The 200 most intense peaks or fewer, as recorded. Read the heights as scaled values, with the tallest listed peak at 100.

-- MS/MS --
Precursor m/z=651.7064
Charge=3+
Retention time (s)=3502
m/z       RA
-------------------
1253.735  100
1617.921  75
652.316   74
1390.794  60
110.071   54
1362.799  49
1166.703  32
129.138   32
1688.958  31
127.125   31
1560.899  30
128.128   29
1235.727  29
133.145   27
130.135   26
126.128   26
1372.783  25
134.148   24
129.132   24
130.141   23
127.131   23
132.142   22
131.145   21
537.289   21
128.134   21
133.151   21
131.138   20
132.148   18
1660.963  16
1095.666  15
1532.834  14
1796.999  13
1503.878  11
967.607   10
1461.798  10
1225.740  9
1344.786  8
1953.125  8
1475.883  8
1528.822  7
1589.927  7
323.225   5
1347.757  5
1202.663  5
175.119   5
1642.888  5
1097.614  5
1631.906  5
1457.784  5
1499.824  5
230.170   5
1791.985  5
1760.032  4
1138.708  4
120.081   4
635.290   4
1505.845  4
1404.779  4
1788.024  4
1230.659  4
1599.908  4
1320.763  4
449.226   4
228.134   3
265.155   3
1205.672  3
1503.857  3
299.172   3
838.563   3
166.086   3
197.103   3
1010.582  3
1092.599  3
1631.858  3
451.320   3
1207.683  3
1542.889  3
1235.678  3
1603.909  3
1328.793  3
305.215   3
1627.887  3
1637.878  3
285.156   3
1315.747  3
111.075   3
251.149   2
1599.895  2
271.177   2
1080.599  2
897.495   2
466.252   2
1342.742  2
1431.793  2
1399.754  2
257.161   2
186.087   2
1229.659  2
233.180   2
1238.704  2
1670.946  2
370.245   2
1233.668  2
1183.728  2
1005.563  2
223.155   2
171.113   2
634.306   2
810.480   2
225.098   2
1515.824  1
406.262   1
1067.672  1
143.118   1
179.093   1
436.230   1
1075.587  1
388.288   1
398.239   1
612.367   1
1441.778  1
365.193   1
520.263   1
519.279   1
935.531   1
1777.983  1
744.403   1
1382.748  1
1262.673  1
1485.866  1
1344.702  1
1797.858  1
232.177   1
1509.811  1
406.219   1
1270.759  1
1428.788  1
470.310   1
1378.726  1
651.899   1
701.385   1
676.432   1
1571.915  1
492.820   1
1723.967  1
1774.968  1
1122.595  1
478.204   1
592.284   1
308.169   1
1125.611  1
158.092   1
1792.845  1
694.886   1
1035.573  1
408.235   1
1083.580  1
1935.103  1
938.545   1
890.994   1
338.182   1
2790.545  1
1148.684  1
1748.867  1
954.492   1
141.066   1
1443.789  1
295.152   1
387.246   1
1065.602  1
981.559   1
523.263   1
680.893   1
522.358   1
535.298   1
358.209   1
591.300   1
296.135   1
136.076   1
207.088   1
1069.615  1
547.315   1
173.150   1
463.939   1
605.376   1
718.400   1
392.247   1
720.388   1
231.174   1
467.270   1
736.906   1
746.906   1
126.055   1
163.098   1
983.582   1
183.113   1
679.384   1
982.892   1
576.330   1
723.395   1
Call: (+304.21)-TK(+304.21)EQASHLGGAVF
ID confidence: 99%
Not ruled out: none in contention
Modified residues: a TMTpro tag on the N-terminus and a TMTpro tag on K2
Formula: C75[13C]14H143N19[15N]4O25
Intensity explained: 74%
Backbone bonds with an ion: 12 of 12
Protein's organism: Rattus norvegicus
Neutral mass: 1952.097 Da
Order not shown by the fragments: none
What each peak is:
y1	166.09
y2	265.16
b1	406.26
b2	838.56
b3	967.61
b4	1095.67
b5	1166.70
b6	1253.74
b7	1390.79
b8	1503.88
b9	1560.90
b10	1617.92
b11	1688.96
b12	1788.02
b5-H2O	1148.68
b6-H2O	1235.73
b7-H2O	1372.78
b8-H2O	1485.87
b9-H2O	1542.89
b10-H2O	1599.91
b11-H2O	1670.95
a4	1067.67
a5	1138.71
a6	1225.74
a7	1362.80
a8	1475.88
a10	1589.93
a11	1660.96
a12	1760.03
internal LG-CO	143.12
internal LG	171.11
internal GGA	186.09
internal SH-CO	197.10
internal SH-H2O	207.09
internal HL-CO	223.16
internal SH	225.10
internal LGG	228.13
internal HL	251.15
internal GGAV	285.16
internal ASH	296.14
internal LGGA	299.17
internal SHL	338.18
internal HLGG	365.19
immonium H	110.07
immonium F	120.08
cleaved tag	305.22
reporter	126.13
reporter	127.13
reporter	127.13
reporter	128.13
reporter	128.13
reporter	129.13
reporter	129.14
reporter	130.14
reporter	130.14
reporter	131.14
reporter	131.15
reporter	132.14
reporter	132.15
reporter	133.15
reporter	133.15
reporter	134.15
immonium H M+1	111.08

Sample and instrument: Biological source: Rattus norvegicus. Digestion enzyme: trypsin. The mass spectrometer was Q Exactive HF.